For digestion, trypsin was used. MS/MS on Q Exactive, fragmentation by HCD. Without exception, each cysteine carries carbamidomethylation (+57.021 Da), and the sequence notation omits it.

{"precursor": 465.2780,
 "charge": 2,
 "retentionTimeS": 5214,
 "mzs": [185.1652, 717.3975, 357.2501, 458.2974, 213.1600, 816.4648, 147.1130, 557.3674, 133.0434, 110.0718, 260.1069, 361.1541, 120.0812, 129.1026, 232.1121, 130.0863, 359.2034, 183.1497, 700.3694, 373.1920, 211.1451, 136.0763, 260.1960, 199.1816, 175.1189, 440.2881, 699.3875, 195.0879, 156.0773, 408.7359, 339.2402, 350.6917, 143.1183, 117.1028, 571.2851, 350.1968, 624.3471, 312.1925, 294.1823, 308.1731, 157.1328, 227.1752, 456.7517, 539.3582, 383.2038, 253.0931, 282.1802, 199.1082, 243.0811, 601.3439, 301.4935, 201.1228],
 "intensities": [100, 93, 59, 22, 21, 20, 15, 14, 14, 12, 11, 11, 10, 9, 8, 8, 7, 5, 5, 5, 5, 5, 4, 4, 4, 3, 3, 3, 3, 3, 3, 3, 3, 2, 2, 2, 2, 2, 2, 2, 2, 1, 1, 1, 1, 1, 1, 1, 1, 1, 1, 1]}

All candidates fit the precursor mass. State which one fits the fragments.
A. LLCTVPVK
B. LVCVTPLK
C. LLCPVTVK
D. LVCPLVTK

Chosen: B (LVCVTPLK). The matched b and y ions number 4 for A, 11 for B, 4 for C and 8 for D.

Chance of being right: 0.99
Annotation: 185.17 is a2+; 717.40 is y6+; 357.25 is y3+; 458.30 is y4+; 213.16 is b2+; 816.46 is y7+; 147.11 is y1+; 557.37 is y5+; 133.04 is imm. C(cam); 260.11 is int(VC); 361.15 is int(CVT); 129.10 is y1-H2O+; 232.11 is int(VC-CO); 130.09 is y1-NH3+; 359.20 is y6++; 183.15 is int(PL-CO); 700.37 is y6-NH3+; 373.19 is b3+; 211.15 is int(PL); 260.20 is y2+; 440.29 is y4-H2O+; 699.39 is y6-H2O+; 408.74 is y7++; 339.24 is y3-H2O+; 350.69 is y6-NH3++; 350.20 is y6-H2O++; 312.19 is int(TPL); 294.18 is int(TPL-H2O); 539.36 is y5-H2O+; 199.11 is int(TP); 201.12 is int(VT)